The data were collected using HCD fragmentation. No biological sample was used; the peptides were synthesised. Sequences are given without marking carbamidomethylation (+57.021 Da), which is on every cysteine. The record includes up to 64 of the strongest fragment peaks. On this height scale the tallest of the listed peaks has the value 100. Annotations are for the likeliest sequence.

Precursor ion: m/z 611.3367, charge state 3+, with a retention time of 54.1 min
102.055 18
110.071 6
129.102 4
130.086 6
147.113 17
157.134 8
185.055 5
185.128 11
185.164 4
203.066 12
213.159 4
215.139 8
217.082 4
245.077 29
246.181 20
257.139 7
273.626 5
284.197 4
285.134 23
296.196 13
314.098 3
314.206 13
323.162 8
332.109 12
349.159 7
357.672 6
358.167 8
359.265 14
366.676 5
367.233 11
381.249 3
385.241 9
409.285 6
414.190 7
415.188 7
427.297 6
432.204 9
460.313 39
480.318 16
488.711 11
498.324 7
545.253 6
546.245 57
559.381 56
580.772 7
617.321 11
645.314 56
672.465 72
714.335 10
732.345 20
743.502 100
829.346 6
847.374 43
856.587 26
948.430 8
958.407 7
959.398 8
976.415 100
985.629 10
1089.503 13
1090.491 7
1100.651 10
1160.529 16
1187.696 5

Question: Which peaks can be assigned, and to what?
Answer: y1 +K (147.113), y2 +V (246.181), y3 +I (359.265), y4 +T (460.313), y5 +V (559.381), y6 +L (672.465), y7 +A (743.502), y8 +L (856.587), y9 +E (985.629), y10 +D (1100.651), y11 +S (1187.696), b2 +HF (285.134), b3 +F (432.204), b4 +N (546.245), b4++ (273.626), b5 +V (645.314), b5++ (323.162), b6 +S (732.345), b6++ (366.676), b7 +D (847.374), b8 +E (976.415), b8++ (488.711), b9 +L (1089.503), b9++ (545.253), b10 +A (1160.529), b10++ (580.772), y1-H2O (129.102), y1-NH3 (130.086), b3-H2O (414.190), b6-H2O (714.335), b6-H2O++ (357.672), b6-NH3++ (358.167), b7-H2O++ (415.188), b8-H2O (958.407), a2 (257.139), a5 (617.321), int LA-CO (157.134), int SD-H2O (185.055), int LA (185.128), int LV-CO (185.164), int SD (203.066), int LV (213.159), int TI (215.139), int DE-CO (217.082), int DE (245.077), int ALV (284.197), int LVT-H2O (296.196), int SDE-H2O (314.098), int LVT (314.206), int SDE (332.109), int ALVT (385.241), imm(E) (102.055), imm(H) (110.071)

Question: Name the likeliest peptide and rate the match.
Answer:
#1 HFFNVSDELALVTIVK | almost certain

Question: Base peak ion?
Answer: The signal at m/z 743.502 is annotated y7: the last 7 residues (ALVTIVK), charge 1+.

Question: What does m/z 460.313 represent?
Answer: m/z 460.313 = y4; the last 4 residues (TIVK), charge 1+.